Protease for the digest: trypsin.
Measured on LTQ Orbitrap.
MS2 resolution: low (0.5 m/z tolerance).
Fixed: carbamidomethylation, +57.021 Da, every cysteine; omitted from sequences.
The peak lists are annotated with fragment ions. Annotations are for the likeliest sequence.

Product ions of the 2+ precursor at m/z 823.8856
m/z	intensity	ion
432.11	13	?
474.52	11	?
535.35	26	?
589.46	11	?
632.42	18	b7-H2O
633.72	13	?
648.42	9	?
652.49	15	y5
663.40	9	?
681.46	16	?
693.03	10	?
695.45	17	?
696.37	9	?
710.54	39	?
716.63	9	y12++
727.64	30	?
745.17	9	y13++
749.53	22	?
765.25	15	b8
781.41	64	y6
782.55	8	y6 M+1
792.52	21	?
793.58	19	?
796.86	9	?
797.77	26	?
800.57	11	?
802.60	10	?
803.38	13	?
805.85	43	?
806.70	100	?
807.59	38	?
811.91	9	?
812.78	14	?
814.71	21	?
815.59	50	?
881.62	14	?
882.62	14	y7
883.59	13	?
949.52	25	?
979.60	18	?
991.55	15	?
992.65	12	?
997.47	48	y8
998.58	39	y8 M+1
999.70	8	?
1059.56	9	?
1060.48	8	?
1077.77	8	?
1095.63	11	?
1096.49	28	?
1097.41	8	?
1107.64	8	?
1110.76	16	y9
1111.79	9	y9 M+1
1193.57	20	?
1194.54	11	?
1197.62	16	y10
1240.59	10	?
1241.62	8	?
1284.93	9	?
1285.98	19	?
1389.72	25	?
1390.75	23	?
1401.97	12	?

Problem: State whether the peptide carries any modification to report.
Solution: Yes: a heavy SILAC label on R15.

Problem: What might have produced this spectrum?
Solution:
1. GTGFSSIDTEDENLR[Label:13C(6)]	near certain, 99%

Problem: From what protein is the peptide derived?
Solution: Dolichyl-phosphate-mannose--protein mannosyltransferase 6 (PMT6, P42934), residues 6 to 20.

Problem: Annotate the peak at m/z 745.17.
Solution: At m/z 745.17: y13++, corresponding to the last 13 residues (GFSSIDTEDENLR), charge 2+.